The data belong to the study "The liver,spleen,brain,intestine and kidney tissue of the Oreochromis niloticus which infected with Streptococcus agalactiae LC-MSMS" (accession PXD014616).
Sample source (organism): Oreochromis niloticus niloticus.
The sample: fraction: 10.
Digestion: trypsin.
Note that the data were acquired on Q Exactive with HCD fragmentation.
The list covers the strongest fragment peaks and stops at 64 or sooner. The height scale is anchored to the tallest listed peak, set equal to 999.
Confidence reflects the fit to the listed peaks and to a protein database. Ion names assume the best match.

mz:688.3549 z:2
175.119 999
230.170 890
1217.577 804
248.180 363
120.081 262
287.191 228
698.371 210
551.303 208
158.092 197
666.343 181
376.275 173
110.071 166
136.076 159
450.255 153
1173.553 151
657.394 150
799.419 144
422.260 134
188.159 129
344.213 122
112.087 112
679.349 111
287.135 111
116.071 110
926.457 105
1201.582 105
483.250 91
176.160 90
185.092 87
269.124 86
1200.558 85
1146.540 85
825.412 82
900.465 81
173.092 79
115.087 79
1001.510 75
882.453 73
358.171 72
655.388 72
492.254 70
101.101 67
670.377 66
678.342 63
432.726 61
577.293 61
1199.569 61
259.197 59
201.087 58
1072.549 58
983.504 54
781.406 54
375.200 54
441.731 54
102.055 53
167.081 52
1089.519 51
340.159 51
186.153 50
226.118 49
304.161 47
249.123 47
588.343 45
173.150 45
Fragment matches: 175.119 [y1]; 304.161 [y2]; 375.200 [y3]; 577.293 [y5]; 678.342 [y6]; 825.412 [y7]; 926.457 [y8]; 1089.519 [y9]; 287.191 [b1]; 450.255 [b2]; 551.303 [b3]; 698.371 [b4]; 799.419 [b5]; 900.465 [b6]; 1001.510 [b7]; 1072.549 [b8]; 158.092 [y1-NH3]; 287.135 [y2-NH3]; 358.171 [y3-NH3]; 781.406 [b5-H2O]; 882.453 [b6-H2O]; 983.504 [b7-H2O]; 259.197 [a1]; 422.260 [a2]; 670.377 [a4]; 679.349 [prec-H2O^2]; 173.092 [int TA]; 201.087 [int AE]; 249.123 [int TF]; 102.055 [Imm-E]; 112.087 [Imm-R-NH3]; 120.081 [Imm-F]; 136.076 [Imm-Y]; 230.170 [tag ion]
Rank 1: [TMT6plex]-GYTFTTTAER (confident, 99%)
Modified residues: a TMT 6/10/11-plex tag on the N-terminus
Share of listed intensity explained: 58%
Backbone bonds with an ion: 9 of 9
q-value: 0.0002
Species: Oreochromis niloticus
Measured neutral mass: 1374.695 Da